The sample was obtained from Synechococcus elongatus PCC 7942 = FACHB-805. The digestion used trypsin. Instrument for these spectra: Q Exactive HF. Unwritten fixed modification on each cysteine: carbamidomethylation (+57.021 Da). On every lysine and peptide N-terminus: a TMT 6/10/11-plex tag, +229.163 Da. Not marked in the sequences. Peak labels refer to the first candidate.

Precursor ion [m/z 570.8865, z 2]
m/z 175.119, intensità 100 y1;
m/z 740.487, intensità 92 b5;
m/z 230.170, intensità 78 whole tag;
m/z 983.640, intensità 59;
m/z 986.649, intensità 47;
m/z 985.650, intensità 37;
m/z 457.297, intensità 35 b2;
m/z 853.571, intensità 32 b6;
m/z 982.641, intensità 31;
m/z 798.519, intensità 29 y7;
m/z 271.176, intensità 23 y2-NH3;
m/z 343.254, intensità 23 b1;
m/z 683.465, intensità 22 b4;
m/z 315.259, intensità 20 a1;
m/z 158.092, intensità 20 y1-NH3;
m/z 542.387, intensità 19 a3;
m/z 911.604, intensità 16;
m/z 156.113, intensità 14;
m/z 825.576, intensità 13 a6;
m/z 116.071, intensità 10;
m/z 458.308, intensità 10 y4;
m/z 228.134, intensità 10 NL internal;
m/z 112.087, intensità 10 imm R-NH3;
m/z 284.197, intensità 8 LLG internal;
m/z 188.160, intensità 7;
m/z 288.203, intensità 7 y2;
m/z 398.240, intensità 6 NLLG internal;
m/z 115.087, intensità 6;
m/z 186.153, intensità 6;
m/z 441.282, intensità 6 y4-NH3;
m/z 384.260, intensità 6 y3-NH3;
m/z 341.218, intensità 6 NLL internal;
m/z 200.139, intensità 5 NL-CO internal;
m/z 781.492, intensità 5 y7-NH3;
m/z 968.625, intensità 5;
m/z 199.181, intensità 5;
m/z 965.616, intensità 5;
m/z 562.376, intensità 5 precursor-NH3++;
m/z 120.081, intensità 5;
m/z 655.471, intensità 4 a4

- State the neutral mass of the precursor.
  Subtract 1.00728 from the m/z and multiply the result by 2: 1139.758 Da.

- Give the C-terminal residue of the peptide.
  Arginine (R).

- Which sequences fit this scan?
  LNLLGLLR - firm

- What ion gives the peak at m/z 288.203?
  The peak at m/z 288.203 is assigned to y2, which represents the last 2 residues (LR), charge 1+.

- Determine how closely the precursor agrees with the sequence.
  The calculated m/z equals 570.8869; accordingly, the error equals -0.8 ppm.

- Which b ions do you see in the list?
  b1, b2, b4, b5 and b6.